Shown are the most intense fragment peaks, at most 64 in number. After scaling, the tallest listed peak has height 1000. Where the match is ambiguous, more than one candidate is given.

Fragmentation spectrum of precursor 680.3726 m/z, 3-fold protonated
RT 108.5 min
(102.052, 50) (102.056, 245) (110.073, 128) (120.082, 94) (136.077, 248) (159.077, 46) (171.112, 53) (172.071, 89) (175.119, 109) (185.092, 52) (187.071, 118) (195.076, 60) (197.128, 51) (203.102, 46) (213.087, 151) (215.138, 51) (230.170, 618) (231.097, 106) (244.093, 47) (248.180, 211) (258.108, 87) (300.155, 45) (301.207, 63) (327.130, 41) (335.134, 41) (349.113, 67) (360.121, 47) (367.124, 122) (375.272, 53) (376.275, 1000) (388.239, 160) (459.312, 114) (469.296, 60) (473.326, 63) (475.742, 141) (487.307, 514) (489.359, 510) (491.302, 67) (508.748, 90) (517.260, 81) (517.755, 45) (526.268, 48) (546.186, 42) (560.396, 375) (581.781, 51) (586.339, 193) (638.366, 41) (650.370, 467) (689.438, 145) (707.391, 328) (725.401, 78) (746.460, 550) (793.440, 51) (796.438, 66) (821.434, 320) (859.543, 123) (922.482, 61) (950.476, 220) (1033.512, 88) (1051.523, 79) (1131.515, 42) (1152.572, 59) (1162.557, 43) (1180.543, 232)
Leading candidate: [TMT6plex]-ASVYGNETEIGEALK[TMT6plex]
Conf.: 0.99
Next best: none found
PTMs: a TMT 6/10/11-plex tag on the N-terminus and a TMT 6/10/11-plex tag on K15; Calculated mass: 2038.0988 Da; Precursor error: -1.4 ppm; Share of listed intensity explained: 74%; Bond coverage: 14 of 14; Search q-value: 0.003; Observed mass: 2038.096 Da; Specificity: one end was not made by the enzyme; Order taken from the database: none
Marked peaks: immonium E (102.056), immonium Y (136.077), internal-GE-CO (159.077), internal-IG (171.112), internal-GN (172.071), internal-GE (187.071), internal-ET-CO (203.102), internal-ET-H2O (213.087), tag ion (230.170), internal-ET (231.097), internal-NE (244.093), internal-GEA (258.108), internal-EIG (300.155), b1 (301.207), internal-YGN (335.134), y1 (376.275), b2 (388.239), a3 (459.312), b3-H2O (469.296), b3 (487.307), y2 (489.359), y3 (560.396), b4 (650.370), y4 (689.438), b5 (707.391), y5 (746.460), a6 (793.440), b6 (821.434), y6 (859.543), a7 (922.482), b7 (950.476), b8-H2O (1033.512), b8 (1051.523), b9-H2O (1162.557)

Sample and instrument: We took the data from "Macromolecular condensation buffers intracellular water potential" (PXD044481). The sample was sourced from Mus musculus. Experimental condition: material: primary lung fibroblasts; tmt channels: control, hypoosmotic, hyperosmotic, low temperature, high temperature (duplicates) mixed in one run. Proteolysis was carried out with trypsin. Mass spectrometer: Q Exactive. Fragmentation method: HCD.